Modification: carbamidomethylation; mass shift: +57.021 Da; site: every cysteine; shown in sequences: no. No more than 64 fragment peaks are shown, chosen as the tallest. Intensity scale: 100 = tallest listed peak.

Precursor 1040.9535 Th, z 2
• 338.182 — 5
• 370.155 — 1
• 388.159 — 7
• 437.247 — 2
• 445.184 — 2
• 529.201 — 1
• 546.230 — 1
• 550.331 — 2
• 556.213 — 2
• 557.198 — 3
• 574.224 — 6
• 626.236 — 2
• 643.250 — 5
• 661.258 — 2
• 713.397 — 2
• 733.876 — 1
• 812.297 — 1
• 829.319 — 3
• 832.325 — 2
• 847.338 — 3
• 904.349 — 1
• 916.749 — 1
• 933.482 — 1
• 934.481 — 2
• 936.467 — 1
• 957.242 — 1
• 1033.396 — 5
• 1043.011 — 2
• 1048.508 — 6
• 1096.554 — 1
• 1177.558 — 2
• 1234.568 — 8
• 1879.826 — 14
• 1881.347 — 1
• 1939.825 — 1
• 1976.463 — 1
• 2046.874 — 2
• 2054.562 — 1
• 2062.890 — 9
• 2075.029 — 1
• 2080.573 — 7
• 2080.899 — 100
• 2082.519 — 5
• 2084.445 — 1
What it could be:
- MADGGAASQDESSAAAAAAADSR - weak, 60%
- another sequence or form - weak, 40%
Neutral mass: 2079.892 Da
Assigned peaks: 556.21 b7-H2O, 574.22 b7, 643.25 b8-H2O, 661.26 b8, 904.35 b10, 1033.40 b11, 1048.51 y12, 1177.56 y13, 2080.90 parent

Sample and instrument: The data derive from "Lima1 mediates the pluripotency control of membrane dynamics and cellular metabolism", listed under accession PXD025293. Organism(s): Mus musculus. Sample details: treatment: proximity-dependent biotinylation of Lima1 interactors; extract: anti-biotin antibody enrichment of biotinylated peptides. The protein sample was treated with trypsin for digestion. Spectrometer: timsTOF Pro. The software merged each recognised isotope cluster into one peak at charge 1.